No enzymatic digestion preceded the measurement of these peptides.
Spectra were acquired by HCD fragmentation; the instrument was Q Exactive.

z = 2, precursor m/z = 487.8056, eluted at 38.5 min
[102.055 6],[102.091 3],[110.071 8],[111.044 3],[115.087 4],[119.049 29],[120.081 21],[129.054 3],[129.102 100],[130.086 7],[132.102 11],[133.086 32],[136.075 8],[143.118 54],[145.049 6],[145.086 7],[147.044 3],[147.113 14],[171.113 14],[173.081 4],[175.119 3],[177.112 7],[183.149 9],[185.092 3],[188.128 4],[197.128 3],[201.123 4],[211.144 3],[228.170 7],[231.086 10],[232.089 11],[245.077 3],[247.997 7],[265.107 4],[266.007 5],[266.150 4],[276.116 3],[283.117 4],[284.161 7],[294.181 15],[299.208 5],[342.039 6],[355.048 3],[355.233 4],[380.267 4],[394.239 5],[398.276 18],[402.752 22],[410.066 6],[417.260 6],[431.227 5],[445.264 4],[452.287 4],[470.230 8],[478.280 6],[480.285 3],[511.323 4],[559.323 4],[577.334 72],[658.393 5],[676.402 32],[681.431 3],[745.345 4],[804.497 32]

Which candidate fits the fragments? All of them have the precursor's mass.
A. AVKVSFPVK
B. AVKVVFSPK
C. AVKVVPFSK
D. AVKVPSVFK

It is D, AVKVPSVFK. Matched b and y ions: 9 for A, 9 for B, 9 for C and 12 for D.

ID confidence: 99%
Peak identities:
m/z 147.113: y1
m/z 294.181: y2
m/z 480.285: y4
m/z 577.334: y5
m/z 676.402: y6
m/z 804.497: y7
m/z 402.752: y7^2+
m/z 452.287: y8^2+
m/z 171.113: b2
m/z 299.208: b3
m/z 398.276: b4
m/z 681.431: b7
m/z 129.102: y1-H2O
m/z 130.086: y1-NH3
m/z 559.323: y5-H2O
m/z 658.393: y6-H2O
m/z 394.239: y7-NH3^2+
m/z 380.267: b4-H2O
m/z 143.118: a2
m/z 185.092: internal PS
m/z 197.128: internal VP
m/z 228.170: internal VK
m/z 266.150: internal VPS-H2O
m/z 284.161: internal VPS
m/z 431.227: internal PSVF
m/z 120.081: Imm-F